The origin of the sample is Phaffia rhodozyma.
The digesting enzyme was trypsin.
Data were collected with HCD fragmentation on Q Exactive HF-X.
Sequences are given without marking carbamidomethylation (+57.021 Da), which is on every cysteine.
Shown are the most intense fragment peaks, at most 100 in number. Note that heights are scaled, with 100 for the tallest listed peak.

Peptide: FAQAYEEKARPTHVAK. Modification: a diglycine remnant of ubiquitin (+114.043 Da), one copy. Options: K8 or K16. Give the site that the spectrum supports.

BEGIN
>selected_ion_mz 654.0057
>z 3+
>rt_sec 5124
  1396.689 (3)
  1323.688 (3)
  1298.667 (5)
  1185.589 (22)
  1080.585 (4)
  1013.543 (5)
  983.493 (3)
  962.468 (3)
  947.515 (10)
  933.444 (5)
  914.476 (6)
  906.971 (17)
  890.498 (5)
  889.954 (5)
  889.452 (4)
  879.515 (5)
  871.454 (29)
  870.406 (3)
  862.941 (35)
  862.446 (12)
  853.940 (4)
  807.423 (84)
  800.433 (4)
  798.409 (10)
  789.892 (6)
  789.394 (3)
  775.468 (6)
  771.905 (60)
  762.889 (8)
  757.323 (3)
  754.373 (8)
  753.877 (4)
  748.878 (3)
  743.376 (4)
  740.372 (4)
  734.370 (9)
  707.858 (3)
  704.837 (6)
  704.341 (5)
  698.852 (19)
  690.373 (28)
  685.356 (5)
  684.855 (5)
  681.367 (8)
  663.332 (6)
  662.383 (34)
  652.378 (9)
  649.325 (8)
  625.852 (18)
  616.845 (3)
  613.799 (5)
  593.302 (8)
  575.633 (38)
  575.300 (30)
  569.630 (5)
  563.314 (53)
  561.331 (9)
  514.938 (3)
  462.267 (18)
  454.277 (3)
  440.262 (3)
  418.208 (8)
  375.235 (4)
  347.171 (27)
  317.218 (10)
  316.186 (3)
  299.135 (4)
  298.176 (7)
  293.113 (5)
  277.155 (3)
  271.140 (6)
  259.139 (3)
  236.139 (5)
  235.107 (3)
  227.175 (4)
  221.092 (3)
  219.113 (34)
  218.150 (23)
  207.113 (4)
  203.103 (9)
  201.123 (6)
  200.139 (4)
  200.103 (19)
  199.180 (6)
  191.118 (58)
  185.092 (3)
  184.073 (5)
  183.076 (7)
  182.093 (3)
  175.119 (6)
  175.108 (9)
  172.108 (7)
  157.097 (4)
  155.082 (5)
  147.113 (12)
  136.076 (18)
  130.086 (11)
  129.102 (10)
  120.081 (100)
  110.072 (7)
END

site: K8 | peptide: FAQAYEEK[GG]ARPTHVAK. ion(s): y1 at 147.113, y2 at 218.150 and y3 at 317.218 | fits: K8 | does not fit: K16.

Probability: 0.99
Assignments: immonium F = 120.08, y13(2+) = 807.42, y12(2+) = 771.91, a2 = 191.12, b2 = 219.11, y14(2+) = 871.45, y11(2+) = 690.37, b3 = 347.17, y2 = 218.15, internal AQ = 200.10, y10(2+) = 625.85, immonium Y = 136.08, y15(2+) = 906.97, y1 = 147.11, y14-H2O(2+) = 862.45, y1-NH3 = 130.09, y3 = 317.22, y1-H2O = 129.10, y6 = 652.38, y9(2+) = 561.33, b4 = 418.21, y11-H2O(2+) = 681.37, immonium H = 110.07, internal AQ-CO = 172.11, y2-NH3 = 201.12, internal AQA = 271.14, internal YE = 293.11, y8 = 879.52, y2-H2O = 200.14, internal AY-CO = 207.11, b12(2+) = 753.88, y8(2+) = 440.26, internal AY = 235.11, y10-H2O(2+) = 616.85, y4 = 454.28